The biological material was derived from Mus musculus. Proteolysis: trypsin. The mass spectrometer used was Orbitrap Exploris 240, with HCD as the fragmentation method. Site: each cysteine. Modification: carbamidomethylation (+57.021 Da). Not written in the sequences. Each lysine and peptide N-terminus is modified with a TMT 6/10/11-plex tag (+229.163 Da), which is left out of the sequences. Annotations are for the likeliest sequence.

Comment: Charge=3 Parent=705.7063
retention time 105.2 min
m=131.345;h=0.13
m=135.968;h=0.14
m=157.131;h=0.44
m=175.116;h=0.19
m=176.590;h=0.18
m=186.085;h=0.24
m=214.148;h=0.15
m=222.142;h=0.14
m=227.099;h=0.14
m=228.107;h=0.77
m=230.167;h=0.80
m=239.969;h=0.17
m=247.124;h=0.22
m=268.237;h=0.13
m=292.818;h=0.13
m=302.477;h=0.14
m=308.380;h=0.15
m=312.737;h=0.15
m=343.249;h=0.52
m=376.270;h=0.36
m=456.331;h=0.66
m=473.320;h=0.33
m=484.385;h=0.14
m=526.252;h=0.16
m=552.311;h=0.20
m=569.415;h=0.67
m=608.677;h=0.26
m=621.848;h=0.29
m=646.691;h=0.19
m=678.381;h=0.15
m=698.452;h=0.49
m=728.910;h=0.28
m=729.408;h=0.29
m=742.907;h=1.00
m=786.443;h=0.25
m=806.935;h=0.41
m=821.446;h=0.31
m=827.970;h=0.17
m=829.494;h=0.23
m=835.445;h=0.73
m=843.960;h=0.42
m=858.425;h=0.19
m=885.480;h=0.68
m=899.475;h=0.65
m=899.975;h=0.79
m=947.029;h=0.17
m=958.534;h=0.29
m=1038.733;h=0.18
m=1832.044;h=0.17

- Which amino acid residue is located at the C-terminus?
  That is aspartate (D).

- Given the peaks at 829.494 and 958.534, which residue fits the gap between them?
  The spacing of 129.040 matches glutamate (E), whose residue mass is 129.043.

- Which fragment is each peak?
  247.124 is y2 +ID, 343.249 is b1 +L, 456.331 is b2 +L, 569.415 is b3 +I, 698.452 is b4 +E, 829.494 is b5 +M, 958.534 is b6 +E, 621.848 is b8²⁺ +QR, 678.381 is b9²⁺ +L, 742.907 is b10²⁺ +E, 806.935 is b11²⁺ +Q, 835.445 is b12²⁺ +G, 899.475 is b13²⁺ +Q, 230.167 is whole tag, 899.975 is b13²⁺ iso1

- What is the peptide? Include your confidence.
  LLIEMEQRLEQGQAID, probability 99%